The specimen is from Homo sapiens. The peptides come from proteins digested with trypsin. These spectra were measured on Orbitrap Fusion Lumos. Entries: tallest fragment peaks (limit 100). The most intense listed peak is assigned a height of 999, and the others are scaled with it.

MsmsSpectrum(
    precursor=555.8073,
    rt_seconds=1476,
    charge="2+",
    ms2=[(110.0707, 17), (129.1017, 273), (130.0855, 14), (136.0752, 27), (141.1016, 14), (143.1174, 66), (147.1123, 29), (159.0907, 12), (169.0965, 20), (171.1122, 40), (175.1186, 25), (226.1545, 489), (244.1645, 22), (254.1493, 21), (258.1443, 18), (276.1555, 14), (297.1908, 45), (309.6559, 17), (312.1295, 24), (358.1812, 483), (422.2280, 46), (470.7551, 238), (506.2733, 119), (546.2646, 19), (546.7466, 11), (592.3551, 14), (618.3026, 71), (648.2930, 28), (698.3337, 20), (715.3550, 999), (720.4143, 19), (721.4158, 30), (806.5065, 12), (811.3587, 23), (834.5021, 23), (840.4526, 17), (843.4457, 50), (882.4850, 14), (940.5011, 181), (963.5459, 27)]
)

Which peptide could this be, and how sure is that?
VAPKPPQMSR
P(correct): 99%

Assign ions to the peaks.
175.1186 = y1, 618.3026 = y5, 309.6559 = y5(2+), 715.3550 = y6, 358.1812 = y6(2+), 843.4457 = y7, 422.2280 = y7(2+), 940.5011 = y8, 470.7551 = y8(2+), 506.2733 = y9(2+), 171.1122 = b2, 698.3337 = y6-NH3, 143.1174 = a2, 141.1016 = int(AP-CO), 169.0965 = int(AP), 226.1545 = int(PK), 297.1908 = int(APK)